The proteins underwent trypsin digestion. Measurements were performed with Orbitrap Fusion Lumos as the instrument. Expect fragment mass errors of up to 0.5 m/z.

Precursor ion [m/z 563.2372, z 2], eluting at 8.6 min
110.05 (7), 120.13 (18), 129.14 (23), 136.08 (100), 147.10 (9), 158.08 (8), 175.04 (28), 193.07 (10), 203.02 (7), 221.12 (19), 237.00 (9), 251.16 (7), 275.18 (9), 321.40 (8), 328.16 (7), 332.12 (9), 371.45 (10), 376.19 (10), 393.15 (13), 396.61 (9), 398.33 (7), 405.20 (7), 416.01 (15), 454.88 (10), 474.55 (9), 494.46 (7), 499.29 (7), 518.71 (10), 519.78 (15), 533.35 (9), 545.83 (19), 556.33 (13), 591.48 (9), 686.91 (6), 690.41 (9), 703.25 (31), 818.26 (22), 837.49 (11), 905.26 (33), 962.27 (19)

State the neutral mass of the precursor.
That works out to 1124.460 Da: (m/z − 1.00728) × 2.

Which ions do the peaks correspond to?
905.26 -> y7, 703.25 -> y5, 175.04 -> y1, 818.26 -> y6, 962.27 -> y8, 221.12 -> b2, 120.13 -> immonium F, 556.33 -> y4, 393.15 -> y3, 193.07 -> a2, 376.19 -> y3-NH3, 158.08 -> y1-NH3, 405.20 -> b4-H2O, 203.02 -> b2-H2O

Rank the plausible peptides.
YGSDFYSMR
Confidence: 99%
Alternative assignments: -